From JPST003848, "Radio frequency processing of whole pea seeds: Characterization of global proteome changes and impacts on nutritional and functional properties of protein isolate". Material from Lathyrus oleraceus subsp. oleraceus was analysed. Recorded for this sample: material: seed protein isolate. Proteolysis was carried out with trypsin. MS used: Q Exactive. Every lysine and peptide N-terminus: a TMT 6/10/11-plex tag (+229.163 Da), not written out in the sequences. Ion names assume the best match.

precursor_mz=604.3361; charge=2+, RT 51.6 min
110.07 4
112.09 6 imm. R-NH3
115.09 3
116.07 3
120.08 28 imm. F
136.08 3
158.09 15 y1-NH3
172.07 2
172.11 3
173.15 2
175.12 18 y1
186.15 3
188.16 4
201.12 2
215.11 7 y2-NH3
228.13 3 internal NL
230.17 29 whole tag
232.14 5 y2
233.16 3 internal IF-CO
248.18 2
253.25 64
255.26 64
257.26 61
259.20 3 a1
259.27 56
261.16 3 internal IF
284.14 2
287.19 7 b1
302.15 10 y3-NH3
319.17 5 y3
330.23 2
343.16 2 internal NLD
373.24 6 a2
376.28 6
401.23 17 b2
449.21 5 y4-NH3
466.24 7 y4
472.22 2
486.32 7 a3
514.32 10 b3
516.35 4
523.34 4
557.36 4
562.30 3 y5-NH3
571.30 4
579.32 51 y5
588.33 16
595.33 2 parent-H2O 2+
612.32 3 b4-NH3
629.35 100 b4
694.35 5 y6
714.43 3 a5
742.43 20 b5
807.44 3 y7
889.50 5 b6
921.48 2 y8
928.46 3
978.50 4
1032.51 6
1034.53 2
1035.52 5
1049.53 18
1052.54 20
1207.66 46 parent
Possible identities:
* GNLDIFSGR: secure, 99%
Elemental formula: C50[13C]4H87N14[15N]O16 | Monoisotopic mass: 1206.6560 Da | Matched intensity: 54% | Bonds covered: 8 of 8 | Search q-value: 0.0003 | Precursor neutral mass: 1206.658 Da